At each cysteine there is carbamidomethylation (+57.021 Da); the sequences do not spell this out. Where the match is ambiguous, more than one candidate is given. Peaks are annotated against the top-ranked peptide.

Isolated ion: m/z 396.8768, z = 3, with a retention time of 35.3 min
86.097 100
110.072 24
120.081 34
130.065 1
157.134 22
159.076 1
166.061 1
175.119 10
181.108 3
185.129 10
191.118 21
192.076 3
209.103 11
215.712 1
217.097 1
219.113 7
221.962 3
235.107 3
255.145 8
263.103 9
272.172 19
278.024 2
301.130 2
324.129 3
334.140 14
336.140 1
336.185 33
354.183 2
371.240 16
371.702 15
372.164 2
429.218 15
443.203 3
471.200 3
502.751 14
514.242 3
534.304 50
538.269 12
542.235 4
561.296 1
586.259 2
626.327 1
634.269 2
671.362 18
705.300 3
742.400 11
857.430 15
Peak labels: y1 = 175.119 | y2 = 272.172 | y3 = 371.240 | y4 = 534.304 | y5 = 671.362 | y5++ = 336.185 | y6 = 742.400 | y6++ = 371.702 | y7 = 857.430 | y7++ = 429.218 | y8++ = 502.751 | y9++ = 538.269 | b2 = 185.129 | y2-NH3 = 255.145 | a2 = 157.134 | int(AH-CO) = 181.108 | int(AF-CO) = 191.118 | int(AH) = 209.103 | int(AF) = 219.113 | int(FD-CO) = 235.107 | int(FD) = 263.103 | int(HY) = 301.130 | int(DAH) = 324.129 | int(AFD) = 334.140 | int(AHY) = 372.164 | int(FDAH) = 471.200 | imm(L/I) = 86.097 | imm(H) = 110.072 | imm(F) = 120.081
Rank 1: IAFDAHYVPR (99%)
Modified residues: none | Chemical formula: C56H81N15O14 | Calculated monoisotopic mass: 1187.6087 Da | Matched intensity: 93% | Observed mass: 1187.609 Da

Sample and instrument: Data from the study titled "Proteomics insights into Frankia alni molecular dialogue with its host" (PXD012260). The specimen is from Frankia alni ACN14a. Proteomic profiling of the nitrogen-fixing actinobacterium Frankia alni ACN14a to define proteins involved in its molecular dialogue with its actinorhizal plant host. Sample details: strain: ACN14a. Proteolysis was carried out with trypsin. Run on Q Exactive.